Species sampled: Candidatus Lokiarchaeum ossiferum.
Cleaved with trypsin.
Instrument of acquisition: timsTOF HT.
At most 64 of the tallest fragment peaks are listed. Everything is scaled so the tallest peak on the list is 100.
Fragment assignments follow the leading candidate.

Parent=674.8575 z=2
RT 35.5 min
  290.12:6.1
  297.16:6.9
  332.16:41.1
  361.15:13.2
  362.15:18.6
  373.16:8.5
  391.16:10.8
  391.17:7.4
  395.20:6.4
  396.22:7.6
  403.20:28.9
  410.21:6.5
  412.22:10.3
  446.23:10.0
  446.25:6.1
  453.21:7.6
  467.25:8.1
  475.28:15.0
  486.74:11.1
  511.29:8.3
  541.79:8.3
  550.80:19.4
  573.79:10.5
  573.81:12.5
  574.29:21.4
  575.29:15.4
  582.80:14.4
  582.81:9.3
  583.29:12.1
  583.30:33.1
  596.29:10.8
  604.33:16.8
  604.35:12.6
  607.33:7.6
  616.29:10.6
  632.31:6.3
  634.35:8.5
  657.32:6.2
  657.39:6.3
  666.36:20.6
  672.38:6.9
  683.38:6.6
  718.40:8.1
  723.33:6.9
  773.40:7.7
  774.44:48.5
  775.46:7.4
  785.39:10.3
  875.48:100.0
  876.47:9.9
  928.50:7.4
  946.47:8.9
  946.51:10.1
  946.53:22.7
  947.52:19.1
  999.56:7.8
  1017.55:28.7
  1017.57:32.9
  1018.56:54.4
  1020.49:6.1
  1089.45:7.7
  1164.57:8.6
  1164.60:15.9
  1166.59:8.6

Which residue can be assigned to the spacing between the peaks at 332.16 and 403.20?
Taking the difference yields 71.04, in agreement with alanine (A), residue mass 71.04.

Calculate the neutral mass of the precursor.
That works out to 1347.700 Da: (m/z − 1.00728) × 2.

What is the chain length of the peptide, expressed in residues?
13 amino acid residues.

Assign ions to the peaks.
475.28 is y4, 604.33 is y5 +E, 774.44 is y7 +GI, 875.48 is y8 +T, 946.51 is y9 +A, 1017.57 is y10 +A, 1164.60 is y11 +M(ox), 582.80 is y11++, 332.16 is b3 +AIM(ox), 403.20 is b4 +A, 575.29 is b6 +AT, 632.31 is b7 +G, 928.50 is y9-H2O, 999.56 is y10-H2O, 573.79 is y11-H2O++, 574.29 is y11-NH3++, 666.36 is prec-NH3++, 290.12 is int. M(ox)AA, 391.16 is int. M(ox)AAT

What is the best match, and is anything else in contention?
AIM(ox)AATGIENTIK - very high, 99%

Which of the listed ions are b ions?
b3, b4, b6 and b7.